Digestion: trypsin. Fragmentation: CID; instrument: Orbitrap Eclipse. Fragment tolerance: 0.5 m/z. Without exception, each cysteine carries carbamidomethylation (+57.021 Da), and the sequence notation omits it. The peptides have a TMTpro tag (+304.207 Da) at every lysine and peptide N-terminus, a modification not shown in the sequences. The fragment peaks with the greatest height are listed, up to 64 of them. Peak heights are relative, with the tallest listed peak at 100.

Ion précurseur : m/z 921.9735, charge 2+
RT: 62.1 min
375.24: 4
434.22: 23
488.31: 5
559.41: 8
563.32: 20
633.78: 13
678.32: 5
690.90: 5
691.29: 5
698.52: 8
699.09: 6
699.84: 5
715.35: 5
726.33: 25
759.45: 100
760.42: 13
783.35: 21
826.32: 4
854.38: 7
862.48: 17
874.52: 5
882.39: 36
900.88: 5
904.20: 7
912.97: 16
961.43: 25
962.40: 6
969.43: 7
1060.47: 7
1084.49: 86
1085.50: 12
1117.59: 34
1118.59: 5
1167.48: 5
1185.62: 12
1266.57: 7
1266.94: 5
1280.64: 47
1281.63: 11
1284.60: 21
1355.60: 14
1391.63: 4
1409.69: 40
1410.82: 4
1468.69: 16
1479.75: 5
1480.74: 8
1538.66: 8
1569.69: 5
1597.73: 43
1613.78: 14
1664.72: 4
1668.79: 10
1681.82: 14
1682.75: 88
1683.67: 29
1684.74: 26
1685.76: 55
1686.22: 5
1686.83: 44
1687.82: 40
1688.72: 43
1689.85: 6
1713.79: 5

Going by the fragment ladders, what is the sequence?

The precursor sits at m/z 921.9735 with charge 2+, so the neutral mass is 1841.932 Da.

y series (read from the C-terminus; start 19.018, water plus a proton):
y? 375.24: +356.22 = residues left unassigned
y? 488.31: +113.07 = L/I
y? 759.45: +271.14 = a gap that could be D + R
y? 874.52: +115.07 = D
y? 961.43: +86.91 = S
y? 1060.47: +99.04 = V
y? 1117.59: +57.12 = G
y? 1280.64: +163.05 = Y
y? 1409.69: +129.05 = E
MH+ minus the last y ion: 433.25 = E with the terminal +304.21

In the b series, reading runs from the N-terminus and begins at a proton (1.007):
b1 434.22: +433.21 = E with the terminal +304.21
b2 563.32: +129.10 = E
b3 726.33: +163.01 = Y
b4 783.35: +57.02 = G
b5 882.39: +99.04 = V
b6 969.43: +87.04 = S
b7 1084.49: +115.06 = D
b8 1185.62: +101.13 = T
b9 1284.60: +98.98 = V
b10 1355.60: +71.00 = A
b11 1468.69: +113.09 = L/I
b12 1597.73: +129.04 = E
b13 1668.79: +71.06 = A
Delta (MH+ - H2O - last b): 156.14 = R

matched_peptide = EEYGVSDTVALEAR; calculated_mass = 1841.933 Da. Telling L from I takes more than these masses.

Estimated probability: 0.99
Marked peaks: 759.45 (y7), 1084.49 (b7), 1280.64 (y12), 1597.73 (b12), 1409.69 (y13), 882.39 (b5), 1117.59 (y11), 961.43 (y9), 726.33 (b3), 434.22 (b1), 783.35 (b4), 1284.60 (b9), 563.32 (b2), 912.97 (precursor-H2O^2+), 1468.69 (b11), 1355.60 (b10), 760.42 (y7 iso1), 1185.62 (b8), 1085.50 (b7 iso1), 1281.63 (y12 iso1), 1668.79 (b13), 854.38 (a5), 969.43 (b6), 1060.47 (y10), 1266.57 (b9-H2O), 962.40 (y9 iso1), 1118.59 (y11 iso1), 488.31 (y4), 874.52 (y8), 1167.48 (b8-H2O), 1569.69 (a12), 375.24 (y3), 1410.82 (y13 iso1), 1391.63 (y13-H2O)